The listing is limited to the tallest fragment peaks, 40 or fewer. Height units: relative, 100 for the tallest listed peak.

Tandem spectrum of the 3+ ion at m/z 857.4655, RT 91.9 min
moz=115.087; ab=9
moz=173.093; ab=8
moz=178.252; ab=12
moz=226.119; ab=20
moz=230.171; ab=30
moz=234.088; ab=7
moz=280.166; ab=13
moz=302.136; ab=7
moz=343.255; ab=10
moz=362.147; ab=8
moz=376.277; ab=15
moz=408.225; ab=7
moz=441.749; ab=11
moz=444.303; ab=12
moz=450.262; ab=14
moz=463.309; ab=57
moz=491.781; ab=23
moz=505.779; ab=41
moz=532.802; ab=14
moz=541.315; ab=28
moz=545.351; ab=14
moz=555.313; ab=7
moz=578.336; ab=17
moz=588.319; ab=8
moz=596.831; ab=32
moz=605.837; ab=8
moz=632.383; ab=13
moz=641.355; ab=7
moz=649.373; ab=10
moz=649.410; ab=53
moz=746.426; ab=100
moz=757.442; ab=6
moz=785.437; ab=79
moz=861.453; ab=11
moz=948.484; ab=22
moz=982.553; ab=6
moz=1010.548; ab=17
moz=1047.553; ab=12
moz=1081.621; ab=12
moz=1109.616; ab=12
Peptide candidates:
- [TMT6plex]-LTTSH[Oxidation]PQVTAELVSDPADSK[TMT6plex], 90%
Theoretical neutral mass: 2569.3641 Da
Precursor error: +4.1 ppm
Matched intensity: 75%
Bond coverage: 18 of 19
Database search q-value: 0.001
Organism: Desulfitobacterium hafniense
Residues whose order the peaks leave open: E11-L12
Peak identities: 376.277 (y1) | 463.309 (y2) | 578.336 (y3) | 649.373 (y4) | 746.426 (y5) | 861.453 (y6) | 948.484 (y7) | 1047.553 (y8) | 343.255 (b1) | 444.303 (b2) | 545.351 (b3) | 632.383 (b4) | 785.437 (b5) | 441.749 (b6^2+) | 1010.548 (b7) | 505.779 (b7^2+) | 1109.616 (b8) | 555.313 (b8^2+) | 605.837 (b9^2+) | 641.355 (b10^2+) | 596.831 (b9-18^2+) | 757.442 (a5) | 982.553 (a7) | 1081.621 (a8) | 173.093 (internal TA) | 226.119 (internal PQ) | 302.136 (internal TAE) | 230.171 (intact tag)

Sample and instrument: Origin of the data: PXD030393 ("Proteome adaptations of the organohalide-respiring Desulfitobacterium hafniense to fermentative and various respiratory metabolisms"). The origin of the sample is Desulfitobacterium hafniense DCB-2. Sample conditions: strain: DCB-2; material: cells; extract: OFF-Gel peptide fraction; fraction: 01. The digest was prepared with trypsin. Which instrument and fragmentation? Orbitrap Fusion Lumos and HCD.